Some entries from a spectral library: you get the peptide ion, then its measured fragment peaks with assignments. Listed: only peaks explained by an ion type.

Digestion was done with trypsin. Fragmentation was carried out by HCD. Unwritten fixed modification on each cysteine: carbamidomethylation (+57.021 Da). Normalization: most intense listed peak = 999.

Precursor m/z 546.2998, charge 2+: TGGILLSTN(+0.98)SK
159.076 328 b2
216.098 673 b3
537.254 763 y5
650.333 451 y6
763.419 999 y7
Reliability: highly likely, 85%

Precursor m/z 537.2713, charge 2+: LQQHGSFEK
120.080 329 imm(F)
129.102 879 y1-H2O
130.086 663 y1-NH3
147.112 999 y1
225.123 303 b2-NH3
242.149 726 b2
258.145 359 y2-H2O
276.154 278 y2
353.177 121 b3-NH3
370.206 184 b3
407.697 187 y7-H2O^2
408.191 239 y7-NH3^2
423.222 137 y3
471.725 403 y8-H2O^2
472.219 703 y8-NH3^2
510.258 235 y4
567.276 864 y5
687.299 139 y6-NH3
704.342 655 y6
814.386 435 y7-H2O
815.371 750 y7-NH3
832.394 375 y7
927.436 213 b8
943.415 296 y8-NH3
Reliability: almost certain, 99%

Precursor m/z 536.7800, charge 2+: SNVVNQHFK
120.081 68 imm(F)
129.102 217 y1-H2O
130.086 72 y1-NH3
147.113 181 y1
174.087 85 a2
185.056 136 b2-NH3
202.082 999 b2
301.151 213 b3
380.166 104 internal-NQH
413.228 74 y3-H2O
431.240 234 y3
673.344 297 y5
772.408 319 y6
871.479 132 y7
Reliability: almost certain, 99%